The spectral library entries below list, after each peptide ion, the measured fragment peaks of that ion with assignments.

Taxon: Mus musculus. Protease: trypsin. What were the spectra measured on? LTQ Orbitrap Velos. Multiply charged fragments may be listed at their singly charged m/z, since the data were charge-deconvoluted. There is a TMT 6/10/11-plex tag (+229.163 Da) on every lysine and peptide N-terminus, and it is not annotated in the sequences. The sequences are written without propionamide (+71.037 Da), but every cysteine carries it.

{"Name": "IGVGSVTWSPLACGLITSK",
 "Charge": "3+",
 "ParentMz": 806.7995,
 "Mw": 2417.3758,
 "ions": [[108.651, 81], [120.681, 95], [122.058, 90], [136.626, 98], [147.058, 148], [159.092, 301, "immonium W"], [175.349, 81], [183.150, 146, "int(PL-28)"], [206.274, 88], [211.144, 182, "int(PL)"], [220.280, 107], [224.466, 86], [254.866, 106], [281.831, 94], [282.182, 189, "int(PLA)"], [286.910, 79], [319.614, 92], [336.169, 79], [338.103, 93], [343.255, 115, "b1"], [345.159, 158, "int(CGL)"], [350.647, 99], [368.134, 120], [376.274, 184, "y1"], [379.372, 89], [386.176, 83], [390.683, 256], [390.718, 302], [413.285, 153], [422.262, 130], [463.306, 471, "y2"], [506.289, 120], [511.829, 92], [550.312, 97], [564.356, 814, "y3"], [581.609, 88], [582.478, 94], [598.331, 129], [677.435, 841, "y4"], [742.456, 204, "b6"], [843.508, 381, "b7"], [847.543, 351, "y6"], [1021.415, 106], [1021.596, 451, "y7"], [1029.600, 252, "b8"], [1092.624, 127, "y8"], [1098.618, 162, "b9-18"], [1116.616, 1000, "b9"], [1225.505, 84], [1303.747, 151], [1384.422, 113], [1397.785, 441, "b12"], [1737.839, 126], [1965.971, 92]]}
Match confidence: 99%

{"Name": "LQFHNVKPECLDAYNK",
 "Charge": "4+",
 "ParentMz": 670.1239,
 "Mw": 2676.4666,
 "ions": [[102.873, 37], [110.071, 154, "immonium H"], [136.076, 205, "immonium Y"], [138.896, 34], [145.608, 34], [157.823, 33], [184.698, 33], [207.113, 35], [230.170, 82, "tag ion"], [239.553, 33], [286.594, 39], [290.403, 36], [362.709, 71, "y4^2+"], [376.278, 232, "y1"], [470.788, 40], [473.296, 55, "y2-17"], [490.319, 948, "y2"], [517.971, 99, "b9^3+"], [604.680, 82], [618.383, 109, "b3"], [629.258, 69, "int(PECLD)"], [653.384, 659, "y3"], [661.036, 35], [661.612, 44], [666.638, 74], [720.724, 96], [724.423, 353, "y4"], [727.448, 68, "a4"], [732.322, 33], [755.441, 107, "b4"], [823.900, 49], [839.449, 301, "y5"], [841.112, 50], [841.473, 54], [855.474, 151, "y10^2+"], [856.457, 71], [864.476, 47], [869.487, 269, "b5"], [906.032, 59], [920.526, 73], [952.531, 67, "y6"], [968.556, 110, "b6"], [1078.766, 33], [1094.580, 66, "b14^2+"], [1126.550, 36], [1325.813, 595, "b7"], [1332.862, 33], [1352.673, 80, "y9"], [1352.695, 57], [1353.655, 66], [1551.895, 57, "b9"], [1697.971, 46], [1725.954, 168, "b10"], [1734.002, 41], [1808.998, 92, "y11"], [1839.034, 124, "b11"], [1923.049, 227, "y12"], [1936.055, 67, "b12-18"], [1954.064, 868, "b12"], [2025.100, 893, "b13"], [2188.172, 135, "b14"], [2302.215, 74, "b15"], [2659.462, 284], [2677.477, 1000, "prec"]]}
Match confidence: 99%

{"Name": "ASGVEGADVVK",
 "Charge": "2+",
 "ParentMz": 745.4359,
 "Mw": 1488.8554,
 "ions": [[101.127, 24], [109.011, 23], [119.109, 26], [119.313, 26], [123.282, 26], [147.565, 34], [187.511, 25], [230.172, 253, "tag ion"], [273.216, 88, "a1"], [288.109, 28], [295.033, 26], [296.396, 32], [301.210, 95, "b1"], [335.268, 25], [362.069, 23], [376.279, 169, "y1"], [388.245, 35, "b2"], [445.265, 52, "b3"], [466.575, 34], [475.348, 97, "y2"], [503.164, 23], [516.342, 41, "a4"], [544.339, 58, "b4"], [574.421, 109, "y3"], [637.286, 32], [673.373, 76, "b5"], [801.455, 36], [817.503, 87, "y6"], [833.799, 31], [916.469, 267, "b8"], [946.552, 50, "y7"], [1015.526, 88, "b9"], [1102.629, 38, "y9"], [1186.255, 24], [1189.675, 51, "y10"], [1212.571, 26], [1260.701, 41], [1331.745, 627], [1489.875, 1000, "prec"]]}
Match confidence: 99%

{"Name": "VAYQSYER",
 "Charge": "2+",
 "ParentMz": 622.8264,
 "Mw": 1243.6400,
 "ions": [[101.071, 73, "immonium Q"], [102.055, 55, "immonium E"], [110.071, 53], [112.087, 49, "immonium R-17"], [115.087, 28], [116.071, 46], [136.076, 349, "immonium Y"], [158.092, 66, "y1-17"], [172.071, 17], [173.150, 18], [175.119, 382, "y1"], [176.160, 19], [186.153, 18], [188.160, 47], [198.088, 22, "int(QS-18)"], [207.113, 25, "int(AY-28)"], [216.098, 21, "int(QS)"], [223.108, 36], [230.170, 449, "tag ion"], [235.109, 30, "int(AY)"], [248.181, 23], [251.100, 39], [265.119, 23, "int(YE-28)"], [269.124, 66], [287.135, 55, "y2-17"], [292.129, 37, "int(YQ)"], [293.113, 30, "int(YE)"], [301.243, 153, "a1"], [304.162, 21, "y2"], [329.238, 140, "b1"], [363.167, 20, "int(AYQ)"], [372.282, 19, "a2"], [376.275, 55], [379.162, 21, "int(YQS)"], [400.276, 183, "b2"], [432.186, 21], [445.259, 30], [450.197, 49, "y3-17"], [467.224, 24, "y3"], [516.372, 37], [535.346, 34, "a3"], [554.258, 31, "y4"], [563.339, 163, "b3"], [580.363, 36], [613.825, 16, "prec-18^2+"], [663.407, 20, "a4"], [665.293, 17, "y5-17"], [682.318, 28, "y5"], [691.398, 129, "b4"], [729.414, 33], [750.431, 38, "a5"], [760.421, 45, "b5-18"], [761.411, 19], [778.431, 141, "b5"], [845.381, 40, "y6"], [846.372, 20], [860.410, 15], [913.502, 23], [916.418, 209, "y7"], [941.482, 33], [1015.484, 79], [1070.507, 124], [1087.522, 1000], [1244.649, 344, "prec"]]}
Match confidence: 99%

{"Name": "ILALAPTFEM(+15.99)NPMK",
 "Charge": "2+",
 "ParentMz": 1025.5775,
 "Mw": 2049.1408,
 "ions": [[120.081, 36, "immonium F"], [173.150, 26], [175.157, 55], [181.099, 28, "int(PT-18)"], [185.130, 24, "int(LA)"], [188.160, 40], [199.108, 19, "int(PT)"], [229.167, 20], [230.171, 860, "tag ion"], [278.111, 15], [298.213, 19, "int(LAL)"], [315.260, 378, "a1"], [328.167, 26], [343.255, 606, "b1"], [344.641, 15], [376.277, 290, "y1"], [424.082, 15], [428.343, 48, "a2"], [430.292, 21], [447.234, 37], [456.339, 573, "b2"], [475.220, 46, "int(PTFE)"], [499.383, 86, "a3"], [507.321, 38, "y2"], [527.376, 1000, "b3"], [530.311, 23], [533.276, 18], [546.261, 18], [558.258, 37], [561.332, 26], [586.362, 24, "y3-18"], [602.352, 67], [604.370, 738, "y3"], [612.466, 88, "a4"], [639.466, 22], [640.461, 774, "b4"], [658.394, 14], [673.327, 16], [683.503, 63, "a5"], [711.499, 656, "b5"], [718.411, 183, "y4"], [801.453, 122, "y5-64"], [909.604, 42, "b7"], [930.483, 34], [1029.683, 20], [1077.573, 44], [1178.608, 31, "y8-64"], [1185.743, 27], [1204.642, 14], [1257.608, 27], [1258.640, 44], [1275.665, 413, "y9-64"], [1339.666, 111, "y9"], [1346.702, 143, "y10-64"], [1348.691, 23], [1382.782, 23], [1410.681, 18], [1530.823, 24, "y12-64"], [1532.831, 15], [1643.911, 21, "y13-64"], [1769.112, 18], [1830.013, 24], [1831.086, 19], [1986.160, 77]]}
Match confidence: 99%